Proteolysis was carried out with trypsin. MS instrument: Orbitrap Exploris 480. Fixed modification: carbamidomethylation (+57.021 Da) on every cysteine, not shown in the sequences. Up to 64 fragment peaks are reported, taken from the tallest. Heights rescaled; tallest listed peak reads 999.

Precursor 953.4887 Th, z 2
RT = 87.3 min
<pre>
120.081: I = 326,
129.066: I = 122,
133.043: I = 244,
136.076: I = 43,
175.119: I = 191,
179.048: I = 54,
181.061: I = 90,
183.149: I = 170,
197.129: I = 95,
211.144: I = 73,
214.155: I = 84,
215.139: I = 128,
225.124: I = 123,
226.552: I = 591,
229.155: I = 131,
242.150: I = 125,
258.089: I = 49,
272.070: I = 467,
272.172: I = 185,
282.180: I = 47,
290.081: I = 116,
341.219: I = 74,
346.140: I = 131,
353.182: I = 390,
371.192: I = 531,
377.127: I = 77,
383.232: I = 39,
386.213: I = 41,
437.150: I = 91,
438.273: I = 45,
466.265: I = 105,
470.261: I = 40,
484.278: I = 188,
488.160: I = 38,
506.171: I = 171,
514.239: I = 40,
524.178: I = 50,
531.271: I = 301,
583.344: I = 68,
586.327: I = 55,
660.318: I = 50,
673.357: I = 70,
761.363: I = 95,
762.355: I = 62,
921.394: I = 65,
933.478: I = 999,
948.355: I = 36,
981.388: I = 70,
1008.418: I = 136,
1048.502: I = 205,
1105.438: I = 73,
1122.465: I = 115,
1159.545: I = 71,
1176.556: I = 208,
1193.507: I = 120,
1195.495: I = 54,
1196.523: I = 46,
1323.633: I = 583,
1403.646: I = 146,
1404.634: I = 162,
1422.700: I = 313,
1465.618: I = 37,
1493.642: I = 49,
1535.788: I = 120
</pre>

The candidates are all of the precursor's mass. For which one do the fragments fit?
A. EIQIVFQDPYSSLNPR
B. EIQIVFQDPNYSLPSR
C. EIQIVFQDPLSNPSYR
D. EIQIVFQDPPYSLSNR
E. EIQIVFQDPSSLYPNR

Choice A (EIQIVFQDPYSSLNPR). The b and y ions that match come to 14 for A, 10 for B, 10 for C, 10 for D and 11 for E.

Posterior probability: 0.99
Fragment assignments: 120.081 -> immonium F, 136.076 -> immonium Y, 175.119 -> y_1+, 214.155 -> int. IQ-CO, 215.139 -> a_2+, 225.124 -> b_2-H2O+, 242.150 -> int. IQ, 272.172 -> y_2+, 341.219 -> int. QIV, 353.182 -> b_3-H2O+, 371.192 -> b_3+, 386.213 -> y_3+, 466.265 -> b_4-H2O+, 484.278 -> b_4+, 583.344 -> b_5+, 586.327 -> y_5+, 673.357 -> y_6+, 933.478 -> y_8+, 1048.502 -> y_9+, 1159.545 -> y_10-NH3+, 1176.556 -> y_10+, 1323.633 -> y_11+, 1422.700 -> y_12+, 1535.788 -> y_13+